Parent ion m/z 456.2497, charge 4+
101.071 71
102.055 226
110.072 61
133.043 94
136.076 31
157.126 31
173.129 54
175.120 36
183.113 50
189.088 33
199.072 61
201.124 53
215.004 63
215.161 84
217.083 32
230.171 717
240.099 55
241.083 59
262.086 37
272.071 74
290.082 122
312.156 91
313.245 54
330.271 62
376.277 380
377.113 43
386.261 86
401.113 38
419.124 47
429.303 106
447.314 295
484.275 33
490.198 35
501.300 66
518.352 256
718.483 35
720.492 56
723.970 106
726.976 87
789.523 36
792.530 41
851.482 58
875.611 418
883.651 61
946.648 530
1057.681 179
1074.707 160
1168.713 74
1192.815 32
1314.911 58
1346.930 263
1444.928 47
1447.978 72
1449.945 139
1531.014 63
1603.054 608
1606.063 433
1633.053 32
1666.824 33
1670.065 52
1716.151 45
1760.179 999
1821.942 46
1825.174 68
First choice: LSEC[+57.0215]EEQAK[+229.1629]AAK[+229.1629]
P(correct): 0.99
Modifications: carbamidomethylation on C4, a TMT 6/10/11-plex tag on K9 and a TMT 6/10/11-plex tag on K12
Chemical formula: C71[13C]8H134N18[15N]2O26S
Intensity explained: 45%
Bonds covered: 8 of 11
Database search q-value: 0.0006
Source protein: Staphylococcal nuclease domain-containing protein 1 (SND1, Q7KZF4)
Position in protein: 149-160
Species: Homo sapiens
Residues the ladder does not order: L1-S2, E3-C4
Explained peaks: 101.071 (imm Q), 102.055 (imm E), 133.043 (imm C(cam)), 173.129 (a2), 183.113 (b2-H2O), 201.124 (b2), 230.171 (intact tag), 312.156 (b3-H2O), 376.277 (y1), 377.113 (internal-SEC[+57.0215]), 401.113 (internal-EC[+57.0215]E-H2O), 419.124 (internal-EC[+57.0215]E), 429.303 (y2-H2O), 447.314 (y2), 490.198 (b4), 518.352 (y3), 875.611 (y4), 946.648 (y5), 1057.681 (y6-NH3), 1074.707 (y6)

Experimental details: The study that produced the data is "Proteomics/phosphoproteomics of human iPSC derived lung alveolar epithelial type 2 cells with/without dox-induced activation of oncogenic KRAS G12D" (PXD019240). Species: Homo sapiens. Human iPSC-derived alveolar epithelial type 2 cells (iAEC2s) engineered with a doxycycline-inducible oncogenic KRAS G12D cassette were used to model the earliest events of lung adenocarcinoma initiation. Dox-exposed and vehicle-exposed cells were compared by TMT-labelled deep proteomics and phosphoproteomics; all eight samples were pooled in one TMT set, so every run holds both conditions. Proteins were subjected to digestion with trypsin. MS used: Q Exactive HF-X. The peak lists were processed by MaxQuant, which moves fragments of known charge to their 1+ m/z.